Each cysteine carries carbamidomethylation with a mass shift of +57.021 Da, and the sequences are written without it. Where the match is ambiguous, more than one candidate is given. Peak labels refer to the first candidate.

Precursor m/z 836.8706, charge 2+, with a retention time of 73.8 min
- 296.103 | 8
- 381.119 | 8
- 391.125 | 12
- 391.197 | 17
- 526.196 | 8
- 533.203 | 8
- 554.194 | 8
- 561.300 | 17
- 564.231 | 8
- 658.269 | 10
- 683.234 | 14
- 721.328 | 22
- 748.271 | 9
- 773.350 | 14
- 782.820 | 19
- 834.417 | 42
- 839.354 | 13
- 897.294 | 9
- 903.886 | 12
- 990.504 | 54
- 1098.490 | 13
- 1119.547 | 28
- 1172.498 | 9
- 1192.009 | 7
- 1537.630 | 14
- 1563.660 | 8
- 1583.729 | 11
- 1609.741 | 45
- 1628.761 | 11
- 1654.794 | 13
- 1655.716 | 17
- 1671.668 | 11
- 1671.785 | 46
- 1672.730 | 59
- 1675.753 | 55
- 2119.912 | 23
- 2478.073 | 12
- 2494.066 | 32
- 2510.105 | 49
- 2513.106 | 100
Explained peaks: 1672.730 [precursor], 990.504 [y8], 834.417 [y6], 1119.547 [y9], 721.328 [y5], 561.300 [y4], 683.234 [b5], 391.125 [b3], 526.196 [a4], 554.194 [b4]
Interpretation: M[Oxidation]ENYEGVLCEVWK
Certainty: confident
Modified residues: oxidation on M1
Mass error: -0.4 ppm
Bonds covered: 6 of 12

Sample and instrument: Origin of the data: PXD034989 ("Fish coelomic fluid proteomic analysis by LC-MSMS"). Digestion protease: trypsin. Data acquired on timsTOF Pro.